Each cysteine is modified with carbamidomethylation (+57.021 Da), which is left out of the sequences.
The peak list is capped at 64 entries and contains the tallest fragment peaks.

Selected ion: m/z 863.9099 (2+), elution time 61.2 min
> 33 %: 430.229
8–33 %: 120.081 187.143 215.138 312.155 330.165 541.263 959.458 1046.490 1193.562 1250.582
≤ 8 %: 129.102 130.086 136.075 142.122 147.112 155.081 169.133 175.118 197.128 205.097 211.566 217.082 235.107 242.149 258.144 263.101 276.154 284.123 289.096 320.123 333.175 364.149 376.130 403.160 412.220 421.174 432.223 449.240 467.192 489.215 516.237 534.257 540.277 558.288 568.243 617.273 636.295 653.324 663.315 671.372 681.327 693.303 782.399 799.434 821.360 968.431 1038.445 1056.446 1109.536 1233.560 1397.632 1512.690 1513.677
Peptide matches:
#1 LTDFGFSCQLQPGEK	99%
Mods: only the fixed ones; Calculated monoisotopic mass: 1725.8032 Da; Share of listed intensity explained: 90%; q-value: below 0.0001; Organism: Mus musculus; Stretches of unproven order: L1-T2
Peak annotations: 120.081 is immonium F, 129.102 is y1-H2O, 130.086 is y1-NH3, 147.112 is y1, 155.081 is int(PG), 187.143 is a2, 197.128 is b2-H2O, 205.097 is int(FG), 215.138 is b2, 217.082 is int(TD), 235.107 is int(FS), 242.149 is int(QL), 258.144 is y2-H2O, 263.101 is int(DF), 276.154 is y2, 284.123 is int(PGE), 289.096 is int(CQ), 312.155 is b3-H2O, 320.123 is int(DFG), 330.165 is b3, 333.175 is y3, 364.149 is int(TDF), 376.130 is int(SCQ), 412.220 is y4-H2O, 421.174 is int(TDFG), 430.229 is y4, 467.192 is int(DFGF), 489.215 is int(SCQL), 516.237 is b5-H2O, 534.257 is b5, 540.277 is y5-H2O, 541.263 is y5-NH3, 558.288 is y5, 617.273 is y11-NH3 2+, 653.324 is a6, 663.315 is b6-H2O, 671.372 is y6, 681.327 is b6, 782.399 is y7-NH3, 799.434 is y7, 959.458 is y8, 1038.445 is b9-H2O, 1046.490 is y9, 1056.446 is b9, 1193.562 is y10, 1233.560 is y11-NH3, 1250.582 is y11, 1397.632 is y12, 1512.690 is y13

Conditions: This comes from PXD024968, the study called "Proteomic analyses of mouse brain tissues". Source organism: Mus musculus. The sample was digested using trypsin. Mass spectrometer Q Exactive HF, fragmentation HCD.